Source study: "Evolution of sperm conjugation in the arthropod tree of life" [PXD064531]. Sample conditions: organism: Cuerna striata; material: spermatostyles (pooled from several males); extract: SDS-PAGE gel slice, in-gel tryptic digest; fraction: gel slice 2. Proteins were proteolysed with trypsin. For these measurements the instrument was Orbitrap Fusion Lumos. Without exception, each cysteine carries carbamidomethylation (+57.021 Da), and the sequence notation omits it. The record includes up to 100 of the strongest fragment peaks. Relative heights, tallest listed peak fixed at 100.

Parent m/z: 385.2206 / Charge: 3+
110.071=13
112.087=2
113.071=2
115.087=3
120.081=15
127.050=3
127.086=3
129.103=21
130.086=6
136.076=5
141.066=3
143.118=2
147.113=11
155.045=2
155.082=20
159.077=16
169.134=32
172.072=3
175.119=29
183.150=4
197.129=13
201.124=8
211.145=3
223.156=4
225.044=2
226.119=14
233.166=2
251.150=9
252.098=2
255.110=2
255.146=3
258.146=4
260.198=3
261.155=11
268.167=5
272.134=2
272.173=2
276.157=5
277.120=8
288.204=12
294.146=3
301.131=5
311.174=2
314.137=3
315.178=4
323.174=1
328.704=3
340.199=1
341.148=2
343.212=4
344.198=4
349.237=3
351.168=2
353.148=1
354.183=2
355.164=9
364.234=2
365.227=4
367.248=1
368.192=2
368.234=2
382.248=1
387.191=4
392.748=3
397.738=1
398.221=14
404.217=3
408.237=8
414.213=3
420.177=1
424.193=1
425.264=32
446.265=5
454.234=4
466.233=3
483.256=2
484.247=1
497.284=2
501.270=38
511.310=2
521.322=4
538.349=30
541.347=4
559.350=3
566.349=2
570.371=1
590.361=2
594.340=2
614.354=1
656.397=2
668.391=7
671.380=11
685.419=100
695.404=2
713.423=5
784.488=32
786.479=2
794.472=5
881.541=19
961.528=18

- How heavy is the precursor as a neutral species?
  With 1.00728 as the proton mass, (m/z − 1.00728) × 3 = 1152.640 Da.

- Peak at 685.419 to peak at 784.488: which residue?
  The gap is 99.069, which matches valine (V), residue mass 99.068.

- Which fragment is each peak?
  y1 +R (175.119), y2 +I (288.204), y3 +H (425.264), y4 +L (538.349), y5 +F (685.419), y5^2+ (343.212), y6 +V (784.488), y6^2+ (392.748), y7 +P (881.541), b2 +TG (159.077), y3-NH3 (408.237), y4-NH3 (521.322), y5-NH3 (668.391), b2-H2O (141.066), b3-H2O (255.110), b4-NH3 (353.148), b9-H2O (961.528), internal PV-CO (169.134), internal GN (172.072), internal PV (197.129), internal LH-CO (223.156), internal LH (251.150), internal NPV (311.174), internal PVF (344.198), internal LHI (364.234), internal GNPV (368.192), internal FLH (398.221), internal PVFLH (594.340), immonium H (110.071), immonium R-NH3 (112.087), immonium F (120.081)

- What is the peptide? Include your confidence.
  TGNPVFLHIR, probability 0.99

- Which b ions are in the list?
  b2.

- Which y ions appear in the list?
  y1, y2, y3, y4, y5, y6 and y7.

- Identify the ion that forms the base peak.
  Peak at m/z 685.419, assigned y5: the last 5 residues (FLHIR), charge 1+.